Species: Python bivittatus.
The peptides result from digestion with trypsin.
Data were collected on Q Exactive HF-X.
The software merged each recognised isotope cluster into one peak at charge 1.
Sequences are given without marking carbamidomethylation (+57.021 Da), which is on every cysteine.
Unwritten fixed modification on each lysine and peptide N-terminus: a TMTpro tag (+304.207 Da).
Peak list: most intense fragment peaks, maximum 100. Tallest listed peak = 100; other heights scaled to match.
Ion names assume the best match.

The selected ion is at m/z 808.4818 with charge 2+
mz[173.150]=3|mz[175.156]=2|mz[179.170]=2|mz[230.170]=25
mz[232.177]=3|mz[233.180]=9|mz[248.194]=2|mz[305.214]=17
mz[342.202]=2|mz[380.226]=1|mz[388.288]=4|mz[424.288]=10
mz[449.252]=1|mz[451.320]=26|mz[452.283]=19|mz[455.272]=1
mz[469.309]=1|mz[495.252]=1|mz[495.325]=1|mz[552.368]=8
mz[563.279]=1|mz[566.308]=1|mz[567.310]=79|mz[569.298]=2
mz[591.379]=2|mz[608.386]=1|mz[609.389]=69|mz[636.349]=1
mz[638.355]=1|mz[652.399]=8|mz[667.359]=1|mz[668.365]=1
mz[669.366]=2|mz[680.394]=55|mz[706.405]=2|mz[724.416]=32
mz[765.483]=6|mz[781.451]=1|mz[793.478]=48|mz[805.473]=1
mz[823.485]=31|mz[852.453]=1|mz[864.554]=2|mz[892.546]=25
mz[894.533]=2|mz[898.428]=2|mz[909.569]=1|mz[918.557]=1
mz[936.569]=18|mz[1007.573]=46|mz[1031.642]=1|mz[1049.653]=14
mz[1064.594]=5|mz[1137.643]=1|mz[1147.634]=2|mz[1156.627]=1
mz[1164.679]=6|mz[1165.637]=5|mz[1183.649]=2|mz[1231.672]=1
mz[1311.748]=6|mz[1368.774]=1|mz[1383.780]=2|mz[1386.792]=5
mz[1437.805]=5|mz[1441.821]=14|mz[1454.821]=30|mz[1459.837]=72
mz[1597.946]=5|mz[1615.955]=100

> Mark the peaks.
451.320: y1 +K, 552.368: y2 +T, 609.389: y3 +G, 724.416: y4 +D, 823.485: y5 +V, 936.569: y6 +I, 1049.653: y7 +I, 1164.679: y8 +D, 452.283: b1 +F, 567.310: b2 +D, 680.394: b3 +I, 793.478: b4 +I, 892.546: b5 +V, 1007.573: b6 +D, 1064.594: b7 +G, 1165.637: b8 +T, 591.379: y3-H2O, 706.405: y4-H2O, 805.473: y5-H2O, 918.557: y6-H2O, 1031.642: y7-H2O, 1147.634: b8-H2O, 424.288: a1, 652.399: a3, 765.483: a4, 864.554: a5, 1137.643: a8, 1615.955: p, 342.202: int DII, 305.214: tag ion

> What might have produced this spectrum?
FDIIVDGTK (very strong)

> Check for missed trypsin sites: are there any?
No.

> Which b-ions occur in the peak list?
b1, b2, b3, b4, b5, b6, b7 and b8.

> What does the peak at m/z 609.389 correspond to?
m/z 609.389 is due to y3, that is, the last 3 residues (GTK), charge 1+.